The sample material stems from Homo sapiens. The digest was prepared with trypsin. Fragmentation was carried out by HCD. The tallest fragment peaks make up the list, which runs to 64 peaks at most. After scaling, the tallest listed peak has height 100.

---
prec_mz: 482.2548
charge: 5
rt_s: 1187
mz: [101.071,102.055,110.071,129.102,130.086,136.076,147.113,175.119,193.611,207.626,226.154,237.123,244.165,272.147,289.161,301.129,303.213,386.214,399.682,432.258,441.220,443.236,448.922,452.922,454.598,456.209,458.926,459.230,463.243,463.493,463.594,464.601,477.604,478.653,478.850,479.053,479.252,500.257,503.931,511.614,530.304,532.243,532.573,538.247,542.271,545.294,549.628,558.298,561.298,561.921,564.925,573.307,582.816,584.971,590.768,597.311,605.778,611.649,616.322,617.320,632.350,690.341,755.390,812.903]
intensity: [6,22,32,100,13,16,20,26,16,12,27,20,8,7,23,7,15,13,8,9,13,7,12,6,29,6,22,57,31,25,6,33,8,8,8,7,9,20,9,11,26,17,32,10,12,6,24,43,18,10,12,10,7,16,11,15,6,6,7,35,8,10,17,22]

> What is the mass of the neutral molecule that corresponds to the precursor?
It is 2406.238 Da, since (m/z − 1.00728) × 5 gives that value.

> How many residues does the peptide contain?
Number of residues: 22.

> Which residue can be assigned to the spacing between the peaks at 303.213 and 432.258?
Gap of 129.045 observed, consistent with residue mass 129.043 for glutamate (E).

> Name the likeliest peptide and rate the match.
  RGGSTVPKDGPVRPQNAEEEKR: confident

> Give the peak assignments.
175.119: y1+, 303.213: y2+, 432.258: y3+, 561.298: y4+, 690.341: y5+, 755.390: y13++, 503.931: y13+++, 812.903: y14++, 542.271: y14+++, 584.971: y15+++, 617.320: y16+++, 459.230: b5+, 558.298: b6+, 511.614: b15+++, 549.628: b16+++, 573.307: b17+++, 616.322: b18+++, 207.626: y3-H2O++, 272.147: y4-H2O++, 441.220: b5-H2O+, 530.304: a6+, 478.653: precursor-H2O^5, 478.850: precursor-NH3^5, 101.071: imm Q, 102.055: imm E, 479.053: precursor-NH3^5 13C, 479.252: precursor-NH3^5 13C2